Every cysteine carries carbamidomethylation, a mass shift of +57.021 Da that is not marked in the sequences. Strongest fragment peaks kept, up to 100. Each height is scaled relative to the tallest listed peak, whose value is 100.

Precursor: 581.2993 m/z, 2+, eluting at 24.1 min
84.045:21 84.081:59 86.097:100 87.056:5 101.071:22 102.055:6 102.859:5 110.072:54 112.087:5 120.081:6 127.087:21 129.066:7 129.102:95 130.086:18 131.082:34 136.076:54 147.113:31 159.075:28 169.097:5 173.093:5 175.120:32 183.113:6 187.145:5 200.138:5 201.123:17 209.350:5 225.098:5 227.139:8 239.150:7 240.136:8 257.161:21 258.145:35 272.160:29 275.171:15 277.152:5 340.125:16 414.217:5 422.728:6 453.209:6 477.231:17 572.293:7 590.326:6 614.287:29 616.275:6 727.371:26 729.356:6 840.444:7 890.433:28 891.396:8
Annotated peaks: 147.113 y1 +K, 275.171 y2 +Q, 477.231 y4 +SD, 614.287 y5 +H, 727.371 y6 +L, 890.433 y7 +Y, 159.075 b2 +SA, 272.160 b3 +L, 129.102 y1-H2O, 130.086 y1-NH3, 257.161 y2-H2O, 258.145 y2-NH3, 131.082 a2, 572.293 precursor-H2O²⁺, 225.098 internal HS, 277.152 internal LY, 340.125 internal HSD, 453.209 internal LHSD, 84.045 Q-NH3 immonium, 84.081 K-NH3 immonium, 86.097 L/I immonium, 101.071 Q immonium, 110.072 H immonium, 136.076 Y immonium
Shortlist:
1) SALYLHSDQK | near certain
Modifications: none; Chemical formula: C51H80N14O17; Precursor mass error: +1.3 ppm; Backbone bonds with an ion: 7 of 9; Source protein: SAM-dependent MTase RsmB/NOP-type domain-containing protein (DPMN_162895, A0A9D4EQ76); Position in protein: 132-141; Species: Dreissena polymorpha; Observed mass: 1160.584 Da; Stretches of unproven order: S1-A2, S7-D8

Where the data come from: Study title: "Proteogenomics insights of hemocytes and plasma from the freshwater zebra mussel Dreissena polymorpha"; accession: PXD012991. The analysed material came from Dreissena polymorpha. Digestion enzyme: trypsin. Spectra from Q Exactive.